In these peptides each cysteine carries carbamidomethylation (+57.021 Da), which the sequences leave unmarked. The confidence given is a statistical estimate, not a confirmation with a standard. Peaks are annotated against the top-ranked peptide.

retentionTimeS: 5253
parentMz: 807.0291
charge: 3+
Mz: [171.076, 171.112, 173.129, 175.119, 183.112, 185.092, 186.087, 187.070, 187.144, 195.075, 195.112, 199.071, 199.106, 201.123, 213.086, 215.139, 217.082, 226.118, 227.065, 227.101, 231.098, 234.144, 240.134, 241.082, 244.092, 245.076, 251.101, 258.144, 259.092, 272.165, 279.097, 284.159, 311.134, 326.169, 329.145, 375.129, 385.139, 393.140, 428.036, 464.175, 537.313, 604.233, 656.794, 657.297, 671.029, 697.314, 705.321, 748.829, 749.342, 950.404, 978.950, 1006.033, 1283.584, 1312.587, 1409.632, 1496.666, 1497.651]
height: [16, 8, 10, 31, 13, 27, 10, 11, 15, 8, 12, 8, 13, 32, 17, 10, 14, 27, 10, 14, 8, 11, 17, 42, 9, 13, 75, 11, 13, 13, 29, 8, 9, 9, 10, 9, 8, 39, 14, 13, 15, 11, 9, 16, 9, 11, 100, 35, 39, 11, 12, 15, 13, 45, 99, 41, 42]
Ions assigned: 175.119 y1; 537.313 y4; 1312.587 y11; 656.794 y11++; 1409.632 y12; 705.321 y12++; 1496.666 y13; 748.829 y13++; 279.097 b2; 393.140 b3; 464.175 b4; 375.129 b3-H2O; 604.233 b6-H2O; 251.101 a2; 173.129 int. IS-CO; 183.112 int. IS-H2O; 185.092 int. SP; 186.087 int. NA; 187.144 int. TI-CO; 195.112 int. PP; 201.123 int. IS; 215.139 int. TI; 217.082 int. ED-CO; 227.065 int. ED-H2O; 231.098 int. EE-CO; 241.082 int. EE-H2O; 245.076 int. ED; 259.092 int. EE
Candidate peptides:
1. DYNASASTISPPSSMEEDKFSR, very likely
Modified residues: none | Chemical formula: C101H155N27O40S | Matched intensity: 66% | Bonds covered: 8 of 21 | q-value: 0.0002 | Stretches of unproven order: D1-Y2, S5-I9, P12-D18, K19-S21

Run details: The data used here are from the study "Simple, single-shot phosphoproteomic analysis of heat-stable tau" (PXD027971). Organisms in this study: Macaca mulatta and Rattus norvegicus. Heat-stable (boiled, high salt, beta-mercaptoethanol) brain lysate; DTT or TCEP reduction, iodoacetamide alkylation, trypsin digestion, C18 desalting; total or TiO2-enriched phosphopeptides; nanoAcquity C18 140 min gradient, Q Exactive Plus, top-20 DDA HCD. Sample details: material: dorsolateral prefrontal cortex; time: 7 years of age; age group: young; extract: heat-stable fraction, TiO2 phosphopeptide enrichment. Proteins were proteolysed with trypsin.